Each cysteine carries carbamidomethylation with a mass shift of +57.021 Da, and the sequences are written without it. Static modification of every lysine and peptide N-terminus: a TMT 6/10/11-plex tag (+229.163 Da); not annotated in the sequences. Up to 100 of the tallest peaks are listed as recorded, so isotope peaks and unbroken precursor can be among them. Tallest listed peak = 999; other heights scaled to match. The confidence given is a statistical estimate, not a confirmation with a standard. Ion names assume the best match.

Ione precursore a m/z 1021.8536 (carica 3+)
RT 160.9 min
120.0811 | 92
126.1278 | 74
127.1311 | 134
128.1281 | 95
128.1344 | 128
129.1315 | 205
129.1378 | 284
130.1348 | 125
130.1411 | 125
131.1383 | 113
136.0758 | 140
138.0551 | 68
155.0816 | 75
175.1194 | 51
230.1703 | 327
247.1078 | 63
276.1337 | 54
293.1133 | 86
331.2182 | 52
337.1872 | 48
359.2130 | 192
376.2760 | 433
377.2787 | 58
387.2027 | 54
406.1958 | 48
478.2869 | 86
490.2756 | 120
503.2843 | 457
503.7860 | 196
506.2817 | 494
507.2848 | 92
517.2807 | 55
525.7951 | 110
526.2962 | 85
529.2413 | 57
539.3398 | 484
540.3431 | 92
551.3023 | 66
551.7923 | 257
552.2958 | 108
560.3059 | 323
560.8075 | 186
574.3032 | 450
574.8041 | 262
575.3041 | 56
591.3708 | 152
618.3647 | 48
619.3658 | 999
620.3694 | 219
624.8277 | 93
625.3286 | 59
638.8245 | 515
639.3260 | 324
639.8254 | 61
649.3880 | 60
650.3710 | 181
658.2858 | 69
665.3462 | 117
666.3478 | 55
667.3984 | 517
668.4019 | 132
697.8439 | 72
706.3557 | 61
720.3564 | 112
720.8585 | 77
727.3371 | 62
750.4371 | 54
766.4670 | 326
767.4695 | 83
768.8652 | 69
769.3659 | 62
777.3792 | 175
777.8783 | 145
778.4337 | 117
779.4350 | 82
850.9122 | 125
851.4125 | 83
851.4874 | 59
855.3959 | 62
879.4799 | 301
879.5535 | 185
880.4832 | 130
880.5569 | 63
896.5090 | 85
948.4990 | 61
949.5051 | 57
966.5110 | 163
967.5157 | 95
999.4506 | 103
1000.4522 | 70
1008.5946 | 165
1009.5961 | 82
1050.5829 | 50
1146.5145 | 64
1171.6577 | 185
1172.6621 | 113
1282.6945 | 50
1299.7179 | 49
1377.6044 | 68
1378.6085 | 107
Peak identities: imm(F) at 120.0811 | tag reporter at 126.1278 | tag reporter at 127.1311 | tag reporter at 128.1281 | tag reporter at 128.1344 | tag reporter at 129.1315 | tag reporter at 129.1378 | tag reporter at 130.1348 | tag reporter at 130.1411 | tag reporter at 131.1383 | imm(Y) at 136.0758 | whole tag at 230.1703 | int(FQ) at 276.1337 | int(EY) at 293.1133 | a1+ at 331.2182 | b1+ at 359.2130 | y1+ at 376.2760 | y1+ M+1 at 377.2787 | int(YEL) at 406.1958 | a2+ at 478.2869 | b2+ at 506.2817 | b2+ M+1 at 507.2848 | y2+ at 539.3398 | y2+ M+1 at 540.3431 | a3+ at 591.3708 | b3+ at 619.3658 | b3+ M+1 at 620.3694 | y3-H2O+ at 649.3880 | y3+ at 667.3984 | y3+ M+1 at 668.4019 | y4+ at 766.4670 | y4+ M+1 at 767.4695 | a5+ at 851.4874 | b5+ at 879.4799 | y5+ at 879.5535 | b5+ M+1 at 880.4832 | y5+ M+1 at 880.5569 | y6+ at 1008.5946 | y6+ M+1 at 1009.5961 | y7+ at 1171.6577 | y7+ M+1 at 1172.6621 | y8-NH3+ at 1282.6945 | y8+ at 1299.7179
Best candidate: EFIPYM[+15.9949]ANEYNFQYELVQYK, probability 90%
Modified residues: oxidation on M6
Matched intensity: 53%
Bonds covered: 12 of 19
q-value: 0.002
Protein match: UDP-glucose:glycoprotein glucosyltransferase 1 (UGGT1, Q9NYU2)
Location: 1301-1320
Species: Homo sapiens
Order taken from the database: P4-Y5, M6-F12

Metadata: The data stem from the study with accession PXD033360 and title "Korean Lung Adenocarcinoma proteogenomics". The analysed material came from Homo sapiens. The sample: material: lung tissue; clinical group: never-smoker lung adenocarcinoma without EGFR or ALK alteration; extract: tryptic peptides, high-pH reversed-phase fraction, global proteome; fraction: 2. enzyme=trypsin. Fragmentation: HCD; instrument: Q Exactive.